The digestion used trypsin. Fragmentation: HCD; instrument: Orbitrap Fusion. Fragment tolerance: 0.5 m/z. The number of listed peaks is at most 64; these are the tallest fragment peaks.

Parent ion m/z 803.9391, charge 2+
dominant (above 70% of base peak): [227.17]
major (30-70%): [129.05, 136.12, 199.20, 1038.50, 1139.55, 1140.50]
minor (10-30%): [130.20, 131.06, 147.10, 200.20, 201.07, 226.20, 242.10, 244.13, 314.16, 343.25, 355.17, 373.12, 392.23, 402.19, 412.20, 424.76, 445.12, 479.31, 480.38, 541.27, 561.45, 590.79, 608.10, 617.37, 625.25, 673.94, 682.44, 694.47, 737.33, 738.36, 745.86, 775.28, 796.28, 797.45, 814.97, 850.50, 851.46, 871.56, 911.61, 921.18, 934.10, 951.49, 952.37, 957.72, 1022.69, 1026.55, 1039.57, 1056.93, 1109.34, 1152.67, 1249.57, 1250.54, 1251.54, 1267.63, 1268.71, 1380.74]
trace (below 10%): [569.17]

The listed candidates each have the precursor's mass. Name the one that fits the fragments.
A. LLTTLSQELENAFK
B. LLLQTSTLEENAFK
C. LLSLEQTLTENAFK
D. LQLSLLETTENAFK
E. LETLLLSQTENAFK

B
How many b and y ions match? 6 for A, 12 for B, 8 for C, 6 for D and 4 for E.

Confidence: 99%
Matched peaks: 147.10 -> y1, 479.31 -> y4, 737.33 -> y6, 850.50 -> y7, 951.49 -> y8, 1038.50 -> y9, 1139.55 -> y10, 1267.63 -> y11, 1380.74 -> y12, 227.17 -> b2, 129.05 -> y1-H2O, 1249.57 -> y11-H2O, 1250.54 -> y11-NH3, 199.20 -> a2, 541.27 -> a5, 851.46 -> y7 13C, 1039.57 -> y9 13C, 1140.50 -> y10 13C, 1251.54 -> y11-NH3 13C, 1268.71 -> y11 13C